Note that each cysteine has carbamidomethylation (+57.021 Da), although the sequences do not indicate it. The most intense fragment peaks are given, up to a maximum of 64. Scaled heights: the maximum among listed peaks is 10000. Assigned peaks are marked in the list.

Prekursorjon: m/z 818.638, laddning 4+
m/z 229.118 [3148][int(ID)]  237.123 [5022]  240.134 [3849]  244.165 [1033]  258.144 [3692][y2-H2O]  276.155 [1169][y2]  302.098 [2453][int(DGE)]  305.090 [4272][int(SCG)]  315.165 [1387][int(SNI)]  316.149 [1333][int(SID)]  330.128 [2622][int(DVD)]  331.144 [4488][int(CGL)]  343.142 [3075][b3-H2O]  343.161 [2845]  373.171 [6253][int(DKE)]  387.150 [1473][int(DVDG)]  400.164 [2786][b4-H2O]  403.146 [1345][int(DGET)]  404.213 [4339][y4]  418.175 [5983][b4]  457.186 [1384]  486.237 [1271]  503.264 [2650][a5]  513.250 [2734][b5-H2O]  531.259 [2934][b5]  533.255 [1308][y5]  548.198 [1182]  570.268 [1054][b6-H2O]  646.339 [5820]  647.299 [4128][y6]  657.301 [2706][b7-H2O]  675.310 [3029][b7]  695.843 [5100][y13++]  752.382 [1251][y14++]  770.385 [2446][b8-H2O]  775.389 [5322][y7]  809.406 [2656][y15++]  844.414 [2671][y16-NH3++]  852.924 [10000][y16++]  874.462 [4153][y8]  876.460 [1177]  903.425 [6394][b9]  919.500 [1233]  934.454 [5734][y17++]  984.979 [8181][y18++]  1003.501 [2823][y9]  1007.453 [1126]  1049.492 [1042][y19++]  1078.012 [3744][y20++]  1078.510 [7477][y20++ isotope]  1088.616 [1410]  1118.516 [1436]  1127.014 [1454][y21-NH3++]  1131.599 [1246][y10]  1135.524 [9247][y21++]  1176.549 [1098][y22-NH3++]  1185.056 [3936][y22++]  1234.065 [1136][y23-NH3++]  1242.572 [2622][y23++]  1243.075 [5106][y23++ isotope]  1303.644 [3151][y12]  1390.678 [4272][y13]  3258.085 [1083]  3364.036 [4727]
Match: LSCGLGSIDVDGETYSNISGDKEVKNEGAEK (confident)
Mods: only the fixed ones
Chemical formula: C135H219N37O55S
Calculated mass: 3270.5198 Da
Intensity explained: 83%
Cleavages seen: 23 of 30
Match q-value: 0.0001
From protein: DUF4097 domain-containing protein (RIL182_01086, C7G6H4)
Position in protein: 299-329
Neutral mass: 3270.523 Da

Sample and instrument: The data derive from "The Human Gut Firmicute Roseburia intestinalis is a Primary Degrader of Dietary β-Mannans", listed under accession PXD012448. Species sampled: Roseburia intestinalis L1-82. Recorded for this sample: strain: L1-82; genome: PRJNA30005; medium: YCFA with 0.5% glucose; time: mid-exponential phase. Protein cleavage by trypsin. Mass spectrometer Q Exactive, fragmentation HCD.